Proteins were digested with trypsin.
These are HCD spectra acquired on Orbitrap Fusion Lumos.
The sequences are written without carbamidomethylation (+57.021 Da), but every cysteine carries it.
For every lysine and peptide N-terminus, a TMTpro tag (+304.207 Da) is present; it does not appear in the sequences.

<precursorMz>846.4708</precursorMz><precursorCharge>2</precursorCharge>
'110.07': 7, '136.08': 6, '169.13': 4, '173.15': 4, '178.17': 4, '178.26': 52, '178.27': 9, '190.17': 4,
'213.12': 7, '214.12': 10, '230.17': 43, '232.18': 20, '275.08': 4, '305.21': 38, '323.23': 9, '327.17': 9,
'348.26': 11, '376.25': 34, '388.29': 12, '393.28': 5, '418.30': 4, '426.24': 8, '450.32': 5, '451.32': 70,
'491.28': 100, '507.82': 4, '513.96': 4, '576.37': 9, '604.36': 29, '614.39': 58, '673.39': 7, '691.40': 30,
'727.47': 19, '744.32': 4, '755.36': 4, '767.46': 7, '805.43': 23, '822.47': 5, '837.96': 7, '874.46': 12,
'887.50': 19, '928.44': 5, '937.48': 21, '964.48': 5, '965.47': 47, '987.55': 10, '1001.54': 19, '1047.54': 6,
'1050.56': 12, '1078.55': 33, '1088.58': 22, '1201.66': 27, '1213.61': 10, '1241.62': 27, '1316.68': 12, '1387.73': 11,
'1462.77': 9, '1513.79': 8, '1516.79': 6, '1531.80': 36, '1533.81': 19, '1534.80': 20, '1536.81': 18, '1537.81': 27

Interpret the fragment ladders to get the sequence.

The precursor at m/z 846.4708 with charge 2+ has a neutral mass of 1690.927 Da.

y ladder (C-terminus first), start = water + proton (19.018):
y1 451.32: +432.30 = K(+304.21)
y2 614.39: +163.07 = Y
y3 727.47: +113.08 = L/I
y4 887.50: +160.03 = C(+57.02)
y5 1001.54: +114.04 = N
y6 1088.58: +87.04 = S
y7 1201.66: +113.08 = L/I
y8 1316.68: +115.02 = D
MH+ - last y ion: 375.25 = A with the terminal +304.21

b ions: N-terminus first, starting mass one proton (1.007):
b1 376.25: +375.24 = A with the terminal +304.21
b2 491.28: +115.03 = D
b3 604.36: +113.08 = L/I
b4 691.40: +87.04 = S
b5 805.43: +114.03 = N
b6 965.47: +160.04 = C(+57.02)
b7 1078.55: +113.08 = L/I
b8 1241.62: +163.07 = Y
The gap from the last b ion to the whole peptide (MH+, less water) is 432.30, which corresponds to K(+304.21)

The spectrum matches ADLSNCLYK, whose calculated mass is 1690.921 Da. The masses do not tell L from I, so that choice is not read from the ladders.

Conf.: 99%
Annotation: 136.08 imm Y, 275.08 internal-NC, 305.21 whole tag, 348.26 a1, 376.25 b1, 451.32 y1, 491.28 b2, 576.37 a3, 604.36 b3, 614.39 y2, 673.39 b4-H2O, 691.40 b4, 727.47 y3, 805.43 b5, 837.96 parent-NH3^2+, 887.50 y4, 937.48 a6, 965.47 b6, 1001.54 y5, 1050.56 a7, 1078.55 b7, 1088.58 y6, 1201.66 y7, 1241.62 b8, 1316.68 y8